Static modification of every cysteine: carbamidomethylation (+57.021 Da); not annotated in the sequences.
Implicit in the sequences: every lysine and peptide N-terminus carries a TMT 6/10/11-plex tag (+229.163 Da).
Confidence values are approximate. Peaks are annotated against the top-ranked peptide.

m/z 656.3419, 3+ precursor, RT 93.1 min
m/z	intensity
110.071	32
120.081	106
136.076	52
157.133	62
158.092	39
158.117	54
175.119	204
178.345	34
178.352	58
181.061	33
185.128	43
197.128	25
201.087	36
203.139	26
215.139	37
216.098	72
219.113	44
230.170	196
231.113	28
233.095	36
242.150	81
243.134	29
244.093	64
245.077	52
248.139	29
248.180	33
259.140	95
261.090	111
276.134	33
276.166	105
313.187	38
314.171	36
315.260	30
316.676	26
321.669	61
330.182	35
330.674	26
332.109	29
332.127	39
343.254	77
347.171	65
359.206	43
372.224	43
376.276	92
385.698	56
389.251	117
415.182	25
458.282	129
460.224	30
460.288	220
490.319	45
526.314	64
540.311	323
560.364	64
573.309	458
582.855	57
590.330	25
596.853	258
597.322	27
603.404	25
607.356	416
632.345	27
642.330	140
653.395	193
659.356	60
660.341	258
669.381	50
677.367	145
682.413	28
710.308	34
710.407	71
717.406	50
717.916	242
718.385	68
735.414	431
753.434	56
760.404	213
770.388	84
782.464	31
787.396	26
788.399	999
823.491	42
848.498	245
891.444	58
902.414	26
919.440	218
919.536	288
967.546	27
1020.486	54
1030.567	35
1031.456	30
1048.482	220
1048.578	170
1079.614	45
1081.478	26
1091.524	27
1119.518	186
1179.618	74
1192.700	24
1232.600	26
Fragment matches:
  175.12 y1
  276.17 y2
  389.25 y3
  460.29 y4
  607.36 y5
  735.41 y6
  848.50 y7
  919.54 y8
  1048.58 y9
  1179.62 y10
  343.25 b1
  458.28 b2
  573.31 b3
  660.34 b4
  788.40 b5
  919.44 b6
  1048.48 b7
  1119.52 b8
  1232.60 b9
  158.09 y1-NH3
  259.14 y2-NH3
  372.22 y3-NH3
  590.33 y5-NH3
  717.41 y6-H2O
  718.39 y6-NH3
  359.21 y6-H2O^2
  1030.57 y9-H2O
  642.33 b4-H2O
  770.39 b5-H2O
  902.41 b6-NH3
  1031.46 b7-NH3
  315.26 a1
  632.35 a4
  760.40 a5
  891.44 a6
  1020.49 a7
  1091.52 a8
  157.13 int. AL-CO
  185.13 int. AL
  197.13 int. LT-H2O
  201.09 int. EA
  215.14 int. LT
  216.10 int. SQ
  219.11 int. FA
  233.10 int. ME-CO
  242.15 int. LQ
  248.14 int. QF-CO
  261.09 int. ME
  276.13 int. QF
  313.19 int. ALQ
  314.17 int. EAL
  332.13 int. MEA
  347.17 int. QFA
  120.08 imm(F)
  230.17 whole tag
Candidates, best first:
  LDDSQMEALQFALTR 99%
Monoisotopic mass: 1966.0033 Da
Precursor mass error: +0.3 ppm
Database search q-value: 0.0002
Protein: NFX1-type zinc finger-containing protein 1 (ZNFX1, Q9P2E3)
Taxon: Homo sapiens
Measured neutral mass: 1966.004 Da
Residues the ladder does not order: none

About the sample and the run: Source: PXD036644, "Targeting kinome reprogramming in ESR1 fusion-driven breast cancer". The study covers Homo sapiens and Mus musculus. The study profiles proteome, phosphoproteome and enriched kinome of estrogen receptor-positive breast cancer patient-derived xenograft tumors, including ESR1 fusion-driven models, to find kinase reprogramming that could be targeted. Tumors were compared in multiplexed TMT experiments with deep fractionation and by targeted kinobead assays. Recorded for this sample: material: patient-derived xenograft tumor; clinical group: ER-positive breast cancer; fraction: 04. enzyme=trypsin. Fragment spectra were generated by HCD and measured on LTQ Orbitrap.